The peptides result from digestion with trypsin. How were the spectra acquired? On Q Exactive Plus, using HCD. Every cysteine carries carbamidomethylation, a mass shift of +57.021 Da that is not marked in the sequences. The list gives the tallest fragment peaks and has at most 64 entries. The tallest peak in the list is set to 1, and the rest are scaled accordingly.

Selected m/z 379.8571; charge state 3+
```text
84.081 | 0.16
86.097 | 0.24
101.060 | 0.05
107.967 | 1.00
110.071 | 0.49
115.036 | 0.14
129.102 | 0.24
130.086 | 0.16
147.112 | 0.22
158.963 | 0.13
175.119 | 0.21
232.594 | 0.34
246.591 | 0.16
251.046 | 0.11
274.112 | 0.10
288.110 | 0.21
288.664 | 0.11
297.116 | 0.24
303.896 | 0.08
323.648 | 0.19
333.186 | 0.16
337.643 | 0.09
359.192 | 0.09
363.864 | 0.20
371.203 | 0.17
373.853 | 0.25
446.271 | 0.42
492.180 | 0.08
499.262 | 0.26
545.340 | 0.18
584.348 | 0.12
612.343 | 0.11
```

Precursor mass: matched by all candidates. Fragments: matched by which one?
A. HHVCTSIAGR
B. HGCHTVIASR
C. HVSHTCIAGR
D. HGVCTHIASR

B - HGCHTVIASR. Matched fragment ions of the b and y series: 1 for A, 7 for B, 1 for C and 3 for D.

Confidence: 99%
Fragment matches:
y1 +R	175.12
y3 +AS	333.19
y4 +I	446.27
y5 +V	545.34
b4	492.18
b4^2	246.59
b5^2 +T	297.12
b5-H2O^2	288.11
b6-H2O^2	337.64
parent-H2O^3	373.85
imm(L/I)	86.10
imm(H)	110.07